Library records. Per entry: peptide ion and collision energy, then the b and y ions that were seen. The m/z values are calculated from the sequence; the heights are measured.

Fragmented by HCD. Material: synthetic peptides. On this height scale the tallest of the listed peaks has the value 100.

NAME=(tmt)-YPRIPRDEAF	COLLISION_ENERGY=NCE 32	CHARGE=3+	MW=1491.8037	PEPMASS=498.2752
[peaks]
166.086 : 100.0 y1
237.123 : 14.3 y2
323.697 : 61.9 b3(2+)
380.239 : 14.3 b4(2+)
393.234 : 52.4 b1
506.816 : 4.8 b6(2+)
550.796 : 28.6 y9(2+)
564.330 : 23.8 b7(2+)
628.851 : 9.5 b8(2+)
734.347 : 85.7 y6
847.431 : 38.1 y7

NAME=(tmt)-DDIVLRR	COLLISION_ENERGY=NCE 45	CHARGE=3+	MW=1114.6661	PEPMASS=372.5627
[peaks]
175.119 : 74.0 y1
222.656 : 2.0 y3(2+)
272.190 : 2.0 y4(2+)
328.732 : 6.0 y5(2+)
345.197 : 37.0 b1
386.245 : 1.0 y6(2+)
444.304 : 2.0 y3
460.224 : 100.0 b2
543.373 : 2.0 y4
573.308 : 6.0 b3

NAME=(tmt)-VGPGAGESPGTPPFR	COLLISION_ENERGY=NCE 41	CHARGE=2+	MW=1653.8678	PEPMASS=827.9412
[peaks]
175.119 : 58.3 y1
322.187 : 4.8 y2
329.239 : 84.5 b1
386.260 : 61.9 b2
419.240 : 9.5 y3
483.313 : 2.4 b3
516.293 : 100.0 y4
540.334 : 21.4 b4
611.371 : 21.4 b5
617.341 : 7.1 y5
668.393 : 19.0 b6
674.362 : 7.1 y6
771.415 : 45.2 y7
797.435 : 44.0 b7
858.447 : 50.0 y8
884.468 : 38.1 b8
987.489 : 3.6 y9
1038.542 : 13.1 b10
1044.511 : 17.9 y10
1115.548 : 8.3 y11
1139.589 : 7.1 b11
1172.569 : 11.9 y12
1269.622 : 19.0 y13
1326.644 : 47.6 y14

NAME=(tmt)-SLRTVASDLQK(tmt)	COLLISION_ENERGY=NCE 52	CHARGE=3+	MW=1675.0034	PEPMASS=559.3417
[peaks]
293.697 : 32.1 b3(2+)
317.202 : 91.0 b1
344.221 : 10.3 b4(2+)
376.276 : 100.0 y1
430.286 : 57.7 b2
472.790 : 10.3 b7(2+)
504.334 : 44.9 y2
530.303 : 74.4 b8(2+)
586.387 : 12.8 b3
617.418 : 28.2 y3
687.435 : 6.4 b4
732.445 : 6.4 y4
890.514 : 5.1 y6
1059.600 : 29.5 b8